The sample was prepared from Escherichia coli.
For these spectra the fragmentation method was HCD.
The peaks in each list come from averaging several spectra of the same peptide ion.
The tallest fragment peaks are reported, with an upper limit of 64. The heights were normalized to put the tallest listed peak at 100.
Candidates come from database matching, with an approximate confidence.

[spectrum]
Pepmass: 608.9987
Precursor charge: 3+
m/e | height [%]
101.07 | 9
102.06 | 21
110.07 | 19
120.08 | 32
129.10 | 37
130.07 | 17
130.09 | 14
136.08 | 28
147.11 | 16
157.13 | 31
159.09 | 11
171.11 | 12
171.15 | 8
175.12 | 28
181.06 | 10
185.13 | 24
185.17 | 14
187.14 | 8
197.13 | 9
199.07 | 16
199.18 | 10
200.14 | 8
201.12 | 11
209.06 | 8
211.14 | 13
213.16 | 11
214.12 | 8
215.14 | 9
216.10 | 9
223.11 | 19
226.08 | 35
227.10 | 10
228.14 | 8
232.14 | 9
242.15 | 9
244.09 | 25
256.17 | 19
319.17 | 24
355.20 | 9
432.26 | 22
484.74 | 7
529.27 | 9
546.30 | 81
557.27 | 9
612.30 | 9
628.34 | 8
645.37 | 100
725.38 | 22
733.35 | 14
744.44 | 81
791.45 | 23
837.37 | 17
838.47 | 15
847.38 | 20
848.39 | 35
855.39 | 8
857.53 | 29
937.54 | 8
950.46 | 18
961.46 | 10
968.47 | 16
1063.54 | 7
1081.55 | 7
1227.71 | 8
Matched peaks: 101.07 imm Q, 102.06 a1, 175.12 y1, 185.17 LV-CO internal, 200.14 NL-CO internal, 201.12 LS internal, 213.16 LV internal, 214.12 VN internal, 216.10 a2, 226.08 b2-H2O, 227.10 PE internal, 228.14 NL internal, 232.14 y2, 242.15 QL internal, 244.09 b2, 319.17 y3, 355.20 PEK internal, 432.26 y4, 484.74 b8²⁺, 529.27 y5-NH3, 546.30 y5, 612.30 PEKEQ internal, 628.34 y6-NH3, 645.37 y6, 725.38 PEKEQL internal, 744.44 y7, 791.45 y14²⁺, 837.37 b7-H2O, 855.39 b7, 857.53 y8, 950.46 b8-H2O, 968.47 b8, 1063.54 b9-H2O, 1081.55 b9, 1227.71 y11
Top hit: ENPEKEQLLVVNLSGR
Reliability: 99%
Elemental formula: C78H133N23O27; Matched intensity: 60%; Bond coverage: 11 of 15; Stretches of unproven order: E1-N2, P3-K5, E6-Q7